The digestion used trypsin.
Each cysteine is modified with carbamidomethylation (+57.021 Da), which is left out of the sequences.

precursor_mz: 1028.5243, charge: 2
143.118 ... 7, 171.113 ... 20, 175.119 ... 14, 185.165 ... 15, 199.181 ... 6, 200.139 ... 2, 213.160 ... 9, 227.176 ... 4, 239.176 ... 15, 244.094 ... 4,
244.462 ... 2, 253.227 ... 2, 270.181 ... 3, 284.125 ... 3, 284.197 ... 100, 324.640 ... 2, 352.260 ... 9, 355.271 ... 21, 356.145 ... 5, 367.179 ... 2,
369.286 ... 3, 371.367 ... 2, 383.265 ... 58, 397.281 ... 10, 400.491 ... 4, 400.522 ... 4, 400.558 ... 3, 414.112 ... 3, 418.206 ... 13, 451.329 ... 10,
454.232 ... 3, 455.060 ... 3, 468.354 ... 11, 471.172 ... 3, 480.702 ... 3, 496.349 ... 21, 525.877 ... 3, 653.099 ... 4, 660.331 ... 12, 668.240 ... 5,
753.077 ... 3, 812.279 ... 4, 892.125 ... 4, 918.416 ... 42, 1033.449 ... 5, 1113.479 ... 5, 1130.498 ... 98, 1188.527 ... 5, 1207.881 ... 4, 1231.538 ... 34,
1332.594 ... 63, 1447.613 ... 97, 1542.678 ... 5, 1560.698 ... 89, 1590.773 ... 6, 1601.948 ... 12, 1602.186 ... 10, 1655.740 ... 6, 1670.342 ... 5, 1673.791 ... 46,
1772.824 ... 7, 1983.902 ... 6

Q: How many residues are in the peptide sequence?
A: Residue count: 18.

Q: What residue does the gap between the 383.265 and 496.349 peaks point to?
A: Spacing 113.084 -> leucine or isoleucine (L/I), residue mass 113.084.

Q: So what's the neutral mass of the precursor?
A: By the relation M = (m/z − 1.00728) × 2, M is 2055.034 Da.

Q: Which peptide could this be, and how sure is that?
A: GLLVILDTTPDEELENER
Chance of being right: 99%
Could also be: none found

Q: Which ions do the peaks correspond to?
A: 143.118 a2, 171.113 b2, 175.119 y1, 185.165 int. LV-28, 199.181 int. LL-28, 213.160 int. LV, 227.176 int. LL, 244.094 int. EN, 284.197 b3, 355.271 a4, 383.265 b4, 418.206 y3, 468.354 a5, 471.172 int. PDEE, 496.349 b5, 660.331 y5, 918.416 y7, 1033.449 y8, 1113.479 y9-17, 1130.498 y9, 1231.538 y10, 1332.594 y11, 1447.613 y12, 1542.678 y13-18, 1560.698 y13, 1673.791 y14